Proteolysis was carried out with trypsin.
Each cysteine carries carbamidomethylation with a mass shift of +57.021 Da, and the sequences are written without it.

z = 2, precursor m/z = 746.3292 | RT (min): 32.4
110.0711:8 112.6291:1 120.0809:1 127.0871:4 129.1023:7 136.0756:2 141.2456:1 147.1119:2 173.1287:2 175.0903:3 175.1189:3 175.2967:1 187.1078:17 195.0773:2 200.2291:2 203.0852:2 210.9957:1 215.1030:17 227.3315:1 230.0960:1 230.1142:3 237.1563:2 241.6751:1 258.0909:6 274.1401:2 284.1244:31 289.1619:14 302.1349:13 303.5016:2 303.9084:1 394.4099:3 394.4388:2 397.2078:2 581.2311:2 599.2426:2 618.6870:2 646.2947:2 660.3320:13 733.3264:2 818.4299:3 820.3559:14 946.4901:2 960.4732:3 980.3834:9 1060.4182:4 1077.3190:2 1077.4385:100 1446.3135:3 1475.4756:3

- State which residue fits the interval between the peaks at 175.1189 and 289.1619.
  They sit 114.0430 apart, and that matches asparagine (N) (residue mass 114.0429).

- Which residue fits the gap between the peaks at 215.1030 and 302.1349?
  The gap comes to 87.0319. The residue that fits is serine (S), residue mass 87.0320.

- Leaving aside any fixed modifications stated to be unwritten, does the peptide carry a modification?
  No modifications to list.

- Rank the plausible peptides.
  DVSLPCSSQNDNR (0.99)

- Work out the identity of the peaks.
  {"y1": 175.12, "a2": 187.11, "b2": 215.10, "int PC-CO": 230.10, "int PC": 258.09, "a3": 274.14, "b3-H2O": 284.12, "y2": 289.16, "b3": 302.13, "b4-H2O": 397.21, "y5": 646.29, "y6": 733.33, "y7": 820.36, "y8": 980.38, "y9-NH3": 1060.42, "y9": 1077.44}

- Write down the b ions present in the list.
  b2 and b3.

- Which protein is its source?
  C2H2-type domain-containing protein (A0A3Q0KD05), residues 44 to 56.